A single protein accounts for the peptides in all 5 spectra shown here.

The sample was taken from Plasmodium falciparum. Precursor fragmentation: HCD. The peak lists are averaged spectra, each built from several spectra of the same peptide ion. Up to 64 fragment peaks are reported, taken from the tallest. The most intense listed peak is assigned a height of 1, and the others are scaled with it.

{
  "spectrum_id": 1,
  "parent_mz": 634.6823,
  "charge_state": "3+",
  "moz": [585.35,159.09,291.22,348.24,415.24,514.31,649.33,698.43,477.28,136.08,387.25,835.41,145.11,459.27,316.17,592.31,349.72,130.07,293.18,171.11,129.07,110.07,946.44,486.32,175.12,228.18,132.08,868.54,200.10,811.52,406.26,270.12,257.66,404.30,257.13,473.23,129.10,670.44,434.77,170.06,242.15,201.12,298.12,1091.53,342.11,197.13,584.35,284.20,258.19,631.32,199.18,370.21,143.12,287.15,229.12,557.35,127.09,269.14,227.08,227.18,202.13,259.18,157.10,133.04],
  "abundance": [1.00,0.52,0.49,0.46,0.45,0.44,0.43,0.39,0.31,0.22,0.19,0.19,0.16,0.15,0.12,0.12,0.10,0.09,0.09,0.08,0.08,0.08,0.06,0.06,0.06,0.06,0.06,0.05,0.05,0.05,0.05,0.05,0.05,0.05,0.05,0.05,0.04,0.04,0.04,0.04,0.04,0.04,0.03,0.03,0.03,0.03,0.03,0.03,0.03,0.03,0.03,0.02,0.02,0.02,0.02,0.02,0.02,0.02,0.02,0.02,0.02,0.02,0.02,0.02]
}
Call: [iTRAQ4plex]-GNVVAILGAQWGDEGK[iTRAQ4plex] (high, 99%)
Fragment annotation: 291.22 [y1] | 348.24 [y2] | 477.28 [y3] | 592.31 [y4] | 649.33 [y5] | 835.41 [y6] | 1091.53 [y9] | 202.13 [b1] | 316.17 [b2] | 415.24 [b3] | 514.31 [b4] | 585.35 [b5] | 698.43 [b6] | 811.52 [b7] | 868.54 [b8] | 459.27 [y3-18] | 631.32 [y5-18] | 946.44 [y7-17] | 473.23 [y7-18^2] | 387.25 [a3] | 486.32 [a4] | 557.35 [a5] | 670.44 [a6] | 129.07 [internal GA] | 143.12 [internal VA-28] | 171.11 [internal VA] | 199.18 [internal IL-28] | 200.10 [internal AQ] | 227.18 [internal IL] | 242.15 [internal LGA] | 257.13 [internal GAQ] | 284.20 [internal VAI] | 370.21 [internal LGAQ] | 159.09 [Imm-W] | 145.11 [cleaved tag]

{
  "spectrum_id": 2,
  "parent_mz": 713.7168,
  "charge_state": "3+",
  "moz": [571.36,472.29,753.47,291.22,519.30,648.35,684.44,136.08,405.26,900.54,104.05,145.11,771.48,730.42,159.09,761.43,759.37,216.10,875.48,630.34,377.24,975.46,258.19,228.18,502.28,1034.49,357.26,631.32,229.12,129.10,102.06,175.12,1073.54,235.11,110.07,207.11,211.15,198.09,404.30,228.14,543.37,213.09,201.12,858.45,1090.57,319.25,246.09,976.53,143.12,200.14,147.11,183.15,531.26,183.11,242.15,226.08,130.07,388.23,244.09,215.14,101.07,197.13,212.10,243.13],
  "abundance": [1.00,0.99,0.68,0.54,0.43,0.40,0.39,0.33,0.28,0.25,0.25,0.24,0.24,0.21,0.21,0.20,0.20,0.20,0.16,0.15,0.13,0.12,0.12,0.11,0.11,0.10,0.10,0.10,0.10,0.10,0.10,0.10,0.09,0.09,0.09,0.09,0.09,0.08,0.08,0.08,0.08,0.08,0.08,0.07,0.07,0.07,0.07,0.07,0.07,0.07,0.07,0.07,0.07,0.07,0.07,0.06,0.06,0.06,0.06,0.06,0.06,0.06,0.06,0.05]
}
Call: [iTRAQ4plex]-IVDVISFMNTNLENNK[iTRAQ4plex] (high, 99%)
Fragment annotation: 291.22 [y1] | 405.26 [y2] | 519.30 [y3] | 648.35 [y4] | 761.43 [y5] | 875.48 [y6] | 976.53 [y7] | 1090.57 [y8] | 258.19 [b1] | 357.26 [b2] | 472.29 [b3] | 571.36 [b4] | 684.44 [b5] | 771.48 [b6] | 388.23 [y2-17] | 502.28 [y3-17] | 630.34 [y4-18] | 631.32 [y4-17] | 858.45 [y6-17] | 1073.54 [y8-17] | 753.47 [b6-18] | 900.54 [b7-18] | 543.37 [a4] | 183.11 [internal IS-18] | 198.09 [internal NT-18] | 200.14 [internal NL-28] | 201.12 [internal IS] | 207.11 [internal SF-28] | 215.14 [internal LE-28] | 216.10 [internal NT] | 226.08 [internal EN-18] | 228.14 [internal NL] | 235.11 [internal SF] | 243.13 [internal LE] | 244.09 [internal EN] | 246.09 [internal MN] | 102.06 [Imm-E] | 104.05 [Imm-M] | 145.11 [cleaved tag]

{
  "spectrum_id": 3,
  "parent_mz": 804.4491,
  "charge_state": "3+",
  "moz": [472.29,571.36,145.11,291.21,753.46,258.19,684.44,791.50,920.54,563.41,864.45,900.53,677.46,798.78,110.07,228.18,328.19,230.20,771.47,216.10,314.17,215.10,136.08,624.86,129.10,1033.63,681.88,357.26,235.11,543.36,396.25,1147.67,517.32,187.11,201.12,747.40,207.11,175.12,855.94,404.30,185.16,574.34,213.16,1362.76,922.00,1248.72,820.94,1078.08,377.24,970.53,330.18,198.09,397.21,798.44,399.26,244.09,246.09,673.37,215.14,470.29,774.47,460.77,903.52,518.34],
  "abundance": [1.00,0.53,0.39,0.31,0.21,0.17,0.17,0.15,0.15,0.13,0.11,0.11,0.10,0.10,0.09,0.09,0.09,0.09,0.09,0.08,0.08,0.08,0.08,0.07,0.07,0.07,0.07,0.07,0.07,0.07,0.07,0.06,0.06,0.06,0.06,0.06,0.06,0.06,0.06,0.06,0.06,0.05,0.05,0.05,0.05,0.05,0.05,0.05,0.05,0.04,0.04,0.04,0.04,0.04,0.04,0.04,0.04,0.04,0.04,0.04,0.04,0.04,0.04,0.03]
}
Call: [iTRAQ4plex]-IVDVISFMNTNLENNK[iTRAQ4plex]K[iTRAQ4plex] (high, 99%)
Fragment annotation: 291.21 [y1] | 563.41 [y2] | 677.46 [y3] | 791.50 [y4] | 396.25 [y4^2] | 920.54 [y5] | 460.77 [y5^2] | 1033.63 [y6] | 517.32 [y6^2] | 1147.67 [y7] | 574.34 [y7^2] | 1248.72 [y8] | 624.86 [y8^2] | 1362.76 [y9] | 681.88 [y9^2] | 747.40 [y10^2] | 820.94 [y11^2] | 864.45 [y12^2] | 970.53 [y14^2] | 258.19 [b1] | 357.26 [b2] | 472.29 [b3] | 571.36 [b4] | 684.44 [b5] | 771.47 [b6] | 774.47 [y4-17] | 903.52 [y5-17] | 673.37 [y9-17^2] | 855.94 [y12-17^2] | 753.46 [b6-18] | 900.53 [b7-18] | 230.20 [a1] | 543.36 [a4] | 798.44 [precursor-18^3] | 798.78 [precursor-17^3] | 185.16 [internal VI-28] | 187.11 [internal VD-28] | 198.09 [internal NT-18] | 201.12 [internal IS] | 207.11 [internal SF-28] | 213.16 [internal VI] | 215.10 [internal VD] | 216.10 [internal NT] | 235.11 [internal SF] | 244.09 [internal EN] | 246.09 [internal MN] | 314.17 [internal VDV] | 328.19 [internal DVI] | 145.11 [cleaved tag]

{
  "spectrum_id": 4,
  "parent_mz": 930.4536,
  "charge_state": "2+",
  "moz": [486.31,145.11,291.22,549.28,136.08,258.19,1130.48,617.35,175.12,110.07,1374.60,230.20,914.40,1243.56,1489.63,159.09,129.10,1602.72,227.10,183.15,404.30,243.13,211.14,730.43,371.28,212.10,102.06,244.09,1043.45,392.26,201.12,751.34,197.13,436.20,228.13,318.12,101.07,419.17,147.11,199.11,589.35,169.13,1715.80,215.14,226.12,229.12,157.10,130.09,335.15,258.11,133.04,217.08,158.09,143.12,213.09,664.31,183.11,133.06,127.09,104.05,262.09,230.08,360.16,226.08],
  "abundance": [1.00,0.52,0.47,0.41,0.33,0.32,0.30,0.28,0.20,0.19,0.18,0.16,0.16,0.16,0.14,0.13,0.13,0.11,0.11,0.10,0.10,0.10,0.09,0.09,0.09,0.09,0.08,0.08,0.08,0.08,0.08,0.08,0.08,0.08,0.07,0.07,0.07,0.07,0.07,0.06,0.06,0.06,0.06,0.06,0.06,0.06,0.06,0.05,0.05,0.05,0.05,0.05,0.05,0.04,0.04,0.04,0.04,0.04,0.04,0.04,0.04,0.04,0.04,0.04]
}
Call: [iTRAQ4plex]-IIDMLSEYSDITC[Carbamidomethyl]R (high, 99%)
Fragment annotation: 175.12 [y1] | 335.15 [y2] | 436.20 [y3] | 549.28 [y4] | 664.31 [y5] | 751.34 [y6] | 914.40 [y7] | 1043.45 [y8] | 1130.48 [y9] | 1243.56 [y10] | 1374.60 [y11] | 1489.63 [y12] | 1602.72 [y13] | 258.19 [b1] | 371.28 [b2] | 486.31 [b3] | 617.35 [b4] | 730.43 [b5] | 158.09 [y1-17] | 318.12 [y2-17] | 419.17 [y3-17] | 230.20 [a1] | 589.35 [a4] | 183.11 [internal LS-18] | 197.13 [internal IT-18] | 201.12 [internal LS] | 215.14 [internal IT] | 217.08 [internal SE] | 229.12 [internal ID] | 262.09 [internal TC[Carbamidomethyl]] | 360.16 [internal IDM] | 102.06 [Imm-E] | 104.05 [Imm-M] | 133.04 [Imm-C(cam)] | 136.08 [Imm-Y] | 145.11 [cleaved tag]

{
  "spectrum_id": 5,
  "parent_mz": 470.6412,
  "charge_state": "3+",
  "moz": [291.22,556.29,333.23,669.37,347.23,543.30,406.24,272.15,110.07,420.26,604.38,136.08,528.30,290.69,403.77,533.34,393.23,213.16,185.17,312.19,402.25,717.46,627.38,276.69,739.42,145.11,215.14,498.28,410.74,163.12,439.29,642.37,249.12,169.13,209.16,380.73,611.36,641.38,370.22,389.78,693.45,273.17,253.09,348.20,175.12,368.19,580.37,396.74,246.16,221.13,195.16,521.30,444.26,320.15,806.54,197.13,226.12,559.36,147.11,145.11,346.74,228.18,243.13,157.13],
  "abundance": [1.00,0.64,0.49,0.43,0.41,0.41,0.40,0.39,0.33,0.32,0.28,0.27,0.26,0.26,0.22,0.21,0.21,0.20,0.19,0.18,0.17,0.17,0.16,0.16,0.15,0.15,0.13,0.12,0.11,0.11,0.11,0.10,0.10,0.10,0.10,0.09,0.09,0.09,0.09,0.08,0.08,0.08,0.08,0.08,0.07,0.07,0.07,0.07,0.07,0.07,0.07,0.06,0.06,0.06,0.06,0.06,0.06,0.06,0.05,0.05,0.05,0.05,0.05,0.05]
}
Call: [iTRAQ4plex]-K[iTRAQ4plex]YILAIEK[iTRAQ4plex] (high, 99%)
Fragment annotation: 291.22 [y1] | 420.26 [y2] | 533.34 [y3] | 604.38 [y4] | 717.46 [y5] | 209.16 [b1^2] | 580.37 [b2] | 290.69 [b2^2] | 693.45 [b3] | 347.23 [b3^2] | 806.54 [b4] | 403.77 [b4^2] | 439.29 [b5^2] | 402.25 [y2-18] | 136.08 [Imm-Y] | 145.11 [cleaved tag]

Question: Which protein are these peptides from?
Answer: Adenylosuccinate synthetase (Adss, Q8IDF6).

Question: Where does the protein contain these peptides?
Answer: GNVVAILGAQWGDEGK (14-29), IIDMLSEYSDITCR (32-45), IVDVISFMNTNLENNK (209-224), IVDVISFMNTNLENNKK (209-225), KYILAIEK (408-415).

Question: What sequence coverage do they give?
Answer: Coverage = 55/442 residues = 12%.